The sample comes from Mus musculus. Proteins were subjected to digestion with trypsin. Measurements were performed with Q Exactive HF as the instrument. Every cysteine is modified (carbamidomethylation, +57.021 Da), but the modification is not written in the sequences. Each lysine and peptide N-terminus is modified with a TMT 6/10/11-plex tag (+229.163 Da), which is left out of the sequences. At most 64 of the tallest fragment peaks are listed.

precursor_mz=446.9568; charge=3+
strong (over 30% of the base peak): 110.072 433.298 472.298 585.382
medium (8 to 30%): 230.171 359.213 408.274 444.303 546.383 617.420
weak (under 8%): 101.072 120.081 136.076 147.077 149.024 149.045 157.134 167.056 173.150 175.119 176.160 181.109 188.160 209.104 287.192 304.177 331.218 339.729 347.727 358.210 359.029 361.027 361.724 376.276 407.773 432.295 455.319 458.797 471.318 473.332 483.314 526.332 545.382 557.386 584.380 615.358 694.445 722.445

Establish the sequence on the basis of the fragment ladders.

The precursor sits at m/z 446.9568 with charge 3+, so the neutral mass is 1337.849 Da.

y ions in order from the C-terminus, measured from water plus a proton (19.018):
y1 376.276: +357.258 = K(+229.16)
y2 433.298: +57.022 = G
y3 546.383: +113.085 = L/I
y4 617.420: +71.037 = A
From the end of the y ladder to the whole peptide (MH+): 721.44 = an unread stretch

b ladder, starting at 1.007 for a proton, read from the N-terminus:
b1 359.213: +358.206 = E with the terminal +229.16
b2 472.298: +113.085 = L/I
b3 585.382: +113.084 = L/I
b4 722.445: +137.063 = H

The matched sequence, EILHAIGK, has a theoretical mass of 1337.844 Da. The mass differences alone cannot distinguish L from I.

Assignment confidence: high
Annotation:
H immonium	110.072
int(HA-CO)	181.109
int(HA)	209.104
intact tag	230.171
a1	331.218
b1	359.213
b4 2+	361.724
y1	376.276
y2	433.298
a2	444.303
b2	472.298
y3	546.383
a3	557.386
b3	585.382
y4	617.420
a4	694.445
b4	722.445